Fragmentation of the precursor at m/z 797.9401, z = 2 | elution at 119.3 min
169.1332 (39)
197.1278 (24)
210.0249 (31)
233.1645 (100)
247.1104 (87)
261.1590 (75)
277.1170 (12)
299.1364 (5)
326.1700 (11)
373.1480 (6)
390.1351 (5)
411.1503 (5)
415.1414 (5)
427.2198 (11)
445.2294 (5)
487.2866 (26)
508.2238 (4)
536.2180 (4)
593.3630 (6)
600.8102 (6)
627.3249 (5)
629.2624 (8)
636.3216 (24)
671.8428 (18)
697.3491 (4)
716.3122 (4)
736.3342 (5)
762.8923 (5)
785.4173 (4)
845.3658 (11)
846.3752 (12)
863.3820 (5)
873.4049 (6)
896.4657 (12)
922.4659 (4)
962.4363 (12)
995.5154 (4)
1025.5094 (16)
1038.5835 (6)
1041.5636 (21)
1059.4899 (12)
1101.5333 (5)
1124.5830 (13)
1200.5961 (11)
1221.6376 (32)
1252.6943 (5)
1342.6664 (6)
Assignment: FIIPVETSDSFVKL
How sure: very likely, 90%
Molecular formula: C76H119N15O22
Mass error: +0.1 ppm
Explained intensity: 38%
Cleavages seen: 6 of 13
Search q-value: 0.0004
Protein's organism: Salmo salar
Neutral mass: 1593.866 Da
Peptide ends: one end was not made by the enzyme
Peak assignments:
233.1645,a2
261.1590,b2
1221.6376,y11
1025.5094,y9
1124.5830,y10
896.4657,y8
427.2198,int PVET
326.1700,int PVE
593.3630,y5

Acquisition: Organism of origin: Salmo salar. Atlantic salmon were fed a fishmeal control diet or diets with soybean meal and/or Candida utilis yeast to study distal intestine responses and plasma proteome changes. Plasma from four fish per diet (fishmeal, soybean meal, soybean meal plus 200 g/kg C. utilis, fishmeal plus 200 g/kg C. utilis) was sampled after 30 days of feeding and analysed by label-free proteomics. The sample: material: blood plasma. Digest: trypsin. Run on Q Exactive.